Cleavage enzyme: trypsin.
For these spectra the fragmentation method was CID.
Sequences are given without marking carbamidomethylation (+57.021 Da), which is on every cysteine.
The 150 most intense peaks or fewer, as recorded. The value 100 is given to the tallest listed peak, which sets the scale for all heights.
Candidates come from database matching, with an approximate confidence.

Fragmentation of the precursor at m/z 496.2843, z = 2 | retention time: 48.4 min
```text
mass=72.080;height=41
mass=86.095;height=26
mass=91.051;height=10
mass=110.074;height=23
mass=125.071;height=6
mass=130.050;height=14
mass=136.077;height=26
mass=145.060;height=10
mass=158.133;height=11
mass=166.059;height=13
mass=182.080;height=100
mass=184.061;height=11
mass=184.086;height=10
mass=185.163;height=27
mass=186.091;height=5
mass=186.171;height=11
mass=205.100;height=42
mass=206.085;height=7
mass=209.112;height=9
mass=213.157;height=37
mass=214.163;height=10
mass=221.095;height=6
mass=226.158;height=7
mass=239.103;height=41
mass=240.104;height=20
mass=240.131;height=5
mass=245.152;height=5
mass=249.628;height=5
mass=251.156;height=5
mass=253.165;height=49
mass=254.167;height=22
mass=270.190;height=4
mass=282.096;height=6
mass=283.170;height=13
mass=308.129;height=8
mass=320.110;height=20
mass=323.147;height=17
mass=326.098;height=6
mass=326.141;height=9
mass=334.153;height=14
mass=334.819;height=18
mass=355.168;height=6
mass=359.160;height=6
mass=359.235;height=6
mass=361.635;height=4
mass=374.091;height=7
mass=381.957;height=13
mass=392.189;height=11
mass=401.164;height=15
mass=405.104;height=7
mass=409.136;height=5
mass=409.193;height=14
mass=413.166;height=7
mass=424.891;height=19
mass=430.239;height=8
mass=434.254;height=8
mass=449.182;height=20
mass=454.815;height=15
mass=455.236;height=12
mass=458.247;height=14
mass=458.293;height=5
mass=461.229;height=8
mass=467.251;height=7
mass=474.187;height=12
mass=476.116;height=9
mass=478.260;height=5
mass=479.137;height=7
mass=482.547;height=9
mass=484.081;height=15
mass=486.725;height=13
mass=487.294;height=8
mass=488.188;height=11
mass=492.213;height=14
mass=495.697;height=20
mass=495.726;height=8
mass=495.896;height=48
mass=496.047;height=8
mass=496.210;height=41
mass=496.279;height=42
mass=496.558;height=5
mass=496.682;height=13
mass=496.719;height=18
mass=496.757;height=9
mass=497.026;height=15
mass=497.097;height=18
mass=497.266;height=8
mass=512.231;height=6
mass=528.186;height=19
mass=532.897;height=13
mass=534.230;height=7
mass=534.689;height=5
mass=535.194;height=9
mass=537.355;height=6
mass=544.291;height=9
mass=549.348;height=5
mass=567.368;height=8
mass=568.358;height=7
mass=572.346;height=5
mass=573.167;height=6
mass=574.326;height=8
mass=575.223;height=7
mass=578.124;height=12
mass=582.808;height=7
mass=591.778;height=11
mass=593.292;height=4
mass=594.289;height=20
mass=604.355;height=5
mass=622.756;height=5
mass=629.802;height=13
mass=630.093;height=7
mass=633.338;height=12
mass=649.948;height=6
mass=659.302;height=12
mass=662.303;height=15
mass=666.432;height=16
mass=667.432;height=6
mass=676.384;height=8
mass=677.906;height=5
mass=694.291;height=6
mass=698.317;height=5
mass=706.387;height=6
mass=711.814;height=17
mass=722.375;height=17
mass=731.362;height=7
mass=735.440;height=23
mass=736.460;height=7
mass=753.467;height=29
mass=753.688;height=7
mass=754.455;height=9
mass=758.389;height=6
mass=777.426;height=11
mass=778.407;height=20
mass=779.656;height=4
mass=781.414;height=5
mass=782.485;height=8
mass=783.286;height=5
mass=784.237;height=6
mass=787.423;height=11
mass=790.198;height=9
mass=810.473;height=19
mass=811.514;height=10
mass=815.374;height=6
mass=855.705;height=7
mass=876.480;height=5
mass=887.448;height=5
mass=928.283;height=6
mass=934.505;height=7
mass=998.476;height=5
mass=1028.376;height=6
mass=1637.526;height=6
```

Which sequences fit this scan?
IRPISVSGY (firm)

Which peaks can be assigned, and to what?
72.080 → V immonium
86.095 → L/I immonium
136.077 → Y immonium
182.080 → y1
239.103 → y2
253.165 → b2-NH3
270.190 → b2
308.129 → y3-H2O
326.141 → y3
512.231 → y5
549.348 → b5-H2O
567.368 → b5
666.432 → b6
667.432 → b6 isotope
722.375 → y7
735.440 → b7-H2O
753.467 → b7
782.485 → a8
810.473 → b8